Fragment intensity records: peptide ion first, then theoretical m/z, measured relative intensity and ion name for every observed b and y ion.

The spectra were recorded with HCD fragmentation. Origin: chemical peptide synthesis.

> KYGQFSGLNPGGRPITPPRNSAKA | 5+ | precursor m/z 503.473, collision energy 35
218.150 10 [y2]
239.126 1 [b4++]
289.187 1 [y3]
292.166 2 [b2]
349.187 2 [b3]
356.177 3 [b6++]
376.219 10 [y4]
384.687 2 [b7++]
420.738 9 [y8++]
455.597 2 [y13+++]
471.262 3 [y9++]
474.604 13 [y14+++]
490.262 1 [y5]
506.955 100 [y15+++]
524.948 2 [b15+++]
544.969 14 [y16+++]
576.330 2 [y11++]
601.671 2 [y18+++]
623.332 1 [b18+++]
624.314 10 [b5]
630.682 1 [y19+++]
646.363 1 [y6]
654.381 5 [y12++]
682.891 4 [y13++]
711.402 17 [y14++]
743.416 4 [y7]
759.929 44 [y15++]
768.367 21 [b7]
816.950 9 [y16++]
840.469 5 [y8]
881.452 8 [b8]
995.495 2 [b9]
1151.653 1 [y11]

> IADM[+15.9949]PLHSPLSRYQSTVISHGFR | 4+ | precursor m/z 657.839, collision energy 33
175.119 13 [y1]
185.128 35 [b2]
258.638 21 [y4++]
300.155 32 [b3]
302.154 18 [y5++]
358.696 16 [y6++]
379.209 30 [y3]
408.230 4 [y7++]
441.213 3 [b8++]
447.191 12 [b4]
502.270 3 [y9++]
516.268 32 [y4]
544.244 7 [b5]
566.299 3 [y10++]
583.313 24 [y15+++]
603.300 67 [y5]
605.302 3 [b16+++]
612.323 20 [y16+++]
658.010 33 [y17+++]
695.704 9 [y18+++]
716.384 39 [y6]
725.881 4 [y12++]
728.055 71 [y19+++]
749.380 6 [b13++]
769.397 6 [y13++]
777.067 28 [y20+++]
813.409 4 [b14++]
815.409 58 [y21+++]
818.746 13 [b22+++]
839.089 100 [y22+++]
856.925 6 [b15++]
874.466 91 [y15++]
907.449 17 [b16++]
916.500 7 [y8]
917.982 80 [y16++]
956.983 20 [b17++]
986.511 50 [y17++]
1003.532 6 [y9]
1043.053 7 [y18++]
1091.579 26 [y19++]

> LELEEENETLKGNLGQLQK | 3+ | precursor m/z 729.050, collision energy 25
147.113 4 [y1]
243.134 79 [b2]
275.171 2 [y2]
356.218 11 [b3]
388.255 2 [y3]
485.261 4 [b4]
493.293 2 [y9++]
549.835 2 [y10++]
573.336 4 [y5]
600.359 3 [y11++]
614.303 2 [b5]
664.880 2 [y12++]
693.343 3 [b12++]
721.902 10 [y13++]
786.423 15 [y14++]
850.944 36 [y15++]
857.484 8 [y8]
899.447 3 [b16++]
915.466 46 [y16++]
972.008 100 [y17++]
985.579 2 [y9]
1036.529 18 [y18++]

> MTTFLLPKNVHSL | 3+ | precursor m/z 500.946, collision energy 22
110.071 2 [immonium H]
132.102 1 [y1]
219.134 5 [y2]
233.095 24 [b2]
334.143 1 [b3]
356.193 2 [y3]
397.730 7 [y7++]
454.272 4 [y8++]
455.261 1 [y4]
510.814 6 [y9++]
584.348 14 [y10++]
594.296 2 [b5]
634.872 98 [y11++]
641.852 1 [b11++]
685.396 100 [y12++]
697.399 1 [y6]
707.380 1 [b6]
794.452 20 [y7]
907.536 3 [y8]
1020.620 2 [y9]
1145.639 1 [b10]
1167.688 1 [y10]

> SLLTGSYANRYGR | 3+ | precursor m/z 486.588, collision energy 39
175.119 44 [y1]
201.123 57 [b2]
232.140 5 [y2]
314.207 2 [b3]
333.178 3 [y5++]
368.696 5 [y6++]
395.204 16 [y3]
450.228 9 [y7++]
493.744 10 [y8++]
522.255 56 [y9++]
572.778 100 [y10++]
629.320 87 [y11++]

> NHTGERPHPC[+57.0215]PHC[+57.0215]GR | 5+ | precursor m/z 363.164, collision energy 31
175.119 13 [y1]
196.589 6 [y3++]
232.140 29 [y2]
252.109 28 [b2]
265.119 57 [y4++]
295.127 80 [y7+++]
310.483 2 [b8+++]
313.645 51 [y5++]
340.813 2 [y8+++]
348.165 8 [b6++]
353.157 3 [b3]
392.171 100 [y3]
393.660 27 [y6++]
396.691 6 [b7++]
442.187 27 [y7++]
465.220 11 [b8++]
468.212 2 [y11+++]
487.219 8 [y12+++]
529.230 35 [y4]
626.283 99 [y5]
786.313 9 [y6]

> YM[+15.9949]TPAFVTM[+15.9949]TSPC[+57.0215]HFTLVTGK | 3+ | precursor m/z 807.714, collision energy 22
147.113 3 [y1]
204.134 3 [y2]
305.182 8 [y3]
311.106 93 [b2]
404.250 3 [y4]
412.154 70 [b3]
618.382 2 [y6]
623.816 2 [y11++]
674.340 1 [y12++]
727.312 2 [b6]
747.858 2 [y13++]
798.381 16 [y14++]
826.380 2 [b7]
847.916 8 [y15++]
921.450 10 [y16++]
956.968 4 [y17++]
1005.495 100 [y18++]
1056.019 75 [y19++]
1129.536 3 [y20++]
1159.593 5 [y10]
1246.625 2 [y11]
1347.673 1 [y12]

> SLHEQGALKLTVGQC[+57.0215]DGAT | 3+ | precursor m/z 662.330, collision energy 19
120.066 58 [y1]
191.103 9 [y2]
201.123 5 [b2]
338.182 5 [b3]
482.764 6 [b9++]
523.182 7 [y5]
539.306 7 [b10++]
595.283 9 [b5]
639.364 27 [b12++]
708.262 8 [y7]
731.904 26 [b14++]
811.920 13 [b15++]
824.404 5 [y16++]
836.426 18 [b8]
869.433 22 [b16++]
897.944 71 [b17++]
933.462 100 [b18++]

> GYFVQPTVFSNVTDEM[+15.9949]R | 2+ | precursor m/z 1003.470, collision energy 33
175.119 4 [y1]
221.092 29 [b2]
322.154 6 [y2]
368.160 100 [b3]
451.197 13 [y3]
467.229 21 [b4]
566.224 3 [y4]
595.287 4 [b5]
667.272 8 [y5]
692.340 1 [b6]
706.330 6 [y12++]
766.340 4 [y6]
770.359 1 [y13++]
880.383 5 [y7]
892.456 1 [b8]
967.415 11 [y8]
1114.483 17 [y9]
1213.552 4 [y10]
1314.599 3 [y11]
1411.652 57 [y12]
1539.711 5 [y13]
1638.779 1 [y14]

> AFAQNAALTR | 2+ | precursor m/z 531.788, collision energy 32
175.119 9 [y1]
219.113 60 [b2]
276.167 12 [y2]
290.150 11 [b3]
387.217 4 [y7++]
389.251 14 [y3]
418.208 2 [b4]
422.735 2 [y8++]
460.288 34 [y4]
496.270 1 [y9++]
531.325 35 [y5]
532.251 2 [b5]
603.289 2 [b6]
645.368 86 [y6]
773.426 51 [y7]
844.464 100 [y8]
991.532 2 [y9]

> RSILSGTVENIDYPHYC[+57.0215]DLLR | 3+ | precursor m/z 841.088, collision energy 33
175.119 60 [y1]
401.287 53 [y3]
488.737 45 [y7++]
537.263 45 [y8++]
715.410 36 [b7]
839.408 47 [y6]
943.521 74 [b9]
976.467 53 [y7]
1057.564 38 [b10]
1073.520 100 [y8]
1285.675 99 [b12]
1351.610 41 [y10]

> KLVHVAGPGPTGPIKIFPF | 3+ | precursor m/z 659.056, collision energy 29
166.086 10 [y1]
242.186 1 [b2]
263.139 100 [y2]
341.255 5 [b3]
353.224 3 [b7++]
401.750 4 [b8++]
410.207 13 [y3]
430.261 15 [b9++]
431.265 11 [y7++]
459.776 2 [y8++]
478.314 8 [b4]
478.787 7 [b10++]
529.311 11 [b11++]
557.822 13 [b12++]
558.826 15 [y10++]
577.382 13 [b5]
606.348 3 [b13++]
635.863 6 [y12++]
648.419 12 [b6]
651.386 6 [y5]
662.890 7 [b14++]
664.374 3 [y13++]
699.893 1 [y14++]
705.441 15 [b7]
726.938 7 [b15++]
749.427 1 [y15++]
764.471 2 [y6]
783.480 18 [b16++]
817.956 3 [y16++]
857.014 55 [b17++]
859.515 26 [b9]
861.523 15 [y7]
918.545 13 [y8]
1019.592 7 [y9]
1057.615 3 [b11]
1114.637 4 [b12]
1116.645 3 [y10]
1173.667 3 [y11]
1324.774 1 [b14]

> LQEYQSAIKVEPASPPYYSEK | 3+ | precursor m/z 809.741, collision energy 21
147.113 2 [y1]
242.150 77 [b2]
276.155 1 [y2]
363.187 3 [y3]
371.193 30 [b3]
442.213 25 [y7++]
485.729 7 [y8++]
526.251 3 [y4]
531.285 4 [b9++]
534.256 12 [b4]
569.774 89 [y10++]
580.819 18 [b10++]
634.296 6 [y11++]
645.340 79 [b11++]
662.314 9 [b5]
693.867 5 [b12++]
729.385 10 [b13++]
747.877 19 [y13++]
749.346 3 [b6]
772.901 16 [b14++]
786.367 9 [y6]
804.419 50 [y14++]
820.384 8 [b7]
839.938 10 [y15++]
883.420 71 [y7]
933.468 17 [b8]
947.483 29 [y17++]
970.452 21 [y8]
1029.015 36 [y18++]
1041.489 7 [y9]
1061.563 2 [b9]
1093.536 100 [y19++]
1138.542 84 [y10]
1157.566 2 [y20++]
1160.631 8 [b10]
1267.584 9 [y11]
1289.674 33 [b11]
1366.652 3 [y12]
1457.763 2 [b13]
1494.747 1 [y13]
1544.796 3 [b14]